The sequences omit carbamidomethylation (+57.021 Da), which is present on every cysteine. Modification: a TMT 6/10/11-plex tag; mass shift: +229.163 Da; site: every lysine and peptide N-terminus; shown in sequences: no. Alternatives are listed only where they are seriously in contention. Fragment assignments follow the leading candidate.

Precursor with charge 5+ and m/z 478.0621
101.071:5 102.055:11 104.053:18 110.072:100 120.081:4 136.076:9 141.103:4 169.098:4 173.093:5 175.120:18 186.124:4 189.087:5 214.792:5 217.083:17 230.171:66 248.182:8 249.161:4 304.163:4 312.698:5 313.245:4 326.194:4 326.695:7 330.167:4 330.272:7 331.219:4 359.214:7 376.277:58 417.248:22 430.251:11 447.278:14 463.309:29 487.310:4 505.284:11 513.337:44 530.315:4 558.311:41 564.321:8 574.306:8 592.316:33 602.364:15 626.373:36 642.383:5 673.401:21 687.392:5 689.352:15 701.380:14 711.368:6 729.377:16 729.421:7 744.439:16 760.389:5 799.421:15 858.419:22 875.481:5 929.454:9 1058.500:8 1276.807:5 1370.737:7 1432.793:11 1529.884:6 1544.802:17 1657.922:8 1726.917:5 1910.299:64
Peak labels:
ion	m/z
E immonium	102.055
H immonium	110.072
whole tag	230.171
internal LSE	330.167
b1	331.219
y1	376.277
b3	505.284
y2	513.337
a4	564.321
b4-H2O	574.306
b4	592.316
y3	642.383
internal AEEK	687.392
a5	701.380
b5-H2O	711.368
b5	729.377
b6	858.419
b7	929.454
b8	1058.500
b10	1544.802
y10	1657.922
b12-H2O	1726.917
ID: TSSSHEAEEKLSEHK
Certainty: 0.99
PTMs: only the fixed ones
Chemical formula: C93[13C]12H171N24[15N]3O35
Calculated mass: 2385.2745 Da
Precursor mass error: -0.1 ppm
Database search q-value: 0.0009
Taxon: Homo sapiens
Observed mass: 2385.274 Da

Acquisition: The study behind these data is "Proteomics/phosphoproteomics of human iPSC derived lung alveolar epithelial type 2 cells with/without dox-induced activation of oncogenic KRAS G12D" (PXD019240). Sample species: Homo sapiens. Conditions of this sample: strain: iPSC line with NKX2-1 GFP and SFTPC tdTomato reporters; material: iPSC-derived alveolar epithelial type 2 cells; genotype: doxycycline-inducible KRAS G12D in AAVS1; extract: whole proteome; tmt mix: doxycycline vs vehicle. Protein cleavage by trypsin. MS/MS acquired on Q Exactive HF-X. Fragments with a clear isotope pattern were recalculated as singly charged ions.